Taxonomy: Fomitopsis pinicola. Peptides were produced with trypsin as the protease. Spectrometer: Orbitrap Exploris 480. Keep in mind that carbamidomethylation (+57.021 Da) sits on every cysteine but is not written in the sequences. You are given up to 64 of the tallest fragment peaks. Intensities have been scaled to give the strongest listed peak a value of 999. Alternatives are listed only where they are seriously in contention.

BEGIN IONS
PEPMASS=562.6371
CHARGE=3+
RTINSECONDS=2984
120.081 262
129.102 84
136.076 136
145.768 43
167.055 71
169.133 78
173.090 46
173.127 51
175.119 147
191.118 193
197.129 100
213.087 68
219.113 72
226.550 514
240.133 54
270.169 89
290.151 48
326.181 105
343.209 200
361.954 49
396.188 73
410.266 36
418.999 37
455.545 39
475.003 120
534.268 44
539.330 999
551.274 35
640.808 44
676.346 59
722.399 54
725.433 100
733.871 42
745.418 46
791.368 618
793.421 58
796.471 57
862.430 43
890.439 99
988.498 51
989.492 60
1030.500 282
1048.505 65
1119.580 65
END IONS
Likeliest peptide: YRVDAADVASVPVPAR
Estimated confidence: very strong
PTMs: none | Chemical formula: C74H120N22O23 | Error: -0.1 ppm | Matched intensity: 59% | Bond coverage: 9 of 15 | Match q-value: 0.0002 | Source protein: Ubiquitin carboxyl-terminal hydrolase (FOMPIDRAFT_161665, S8DTB6) | Precursor neutral mass: 1684.889 Da
Marked peaks:
* 136.076 = Imm-Y
* 169.133 = internal VP-CO
* 175.119 = y1
* 197.129 = internal VP
* 270.169 = y5++
* 326.181 = y3-NH3
* 343.209 = y3
* 396.188 = b7++
* 534.268 = b4
* 539.330 = y5
* 676.346 = b6
* 725.433 = y7
* 791.368 = b7
* 796.471 = y8
* 890.439 = b8
* 1030.500 = b10-H2O
* 1048.505 = b10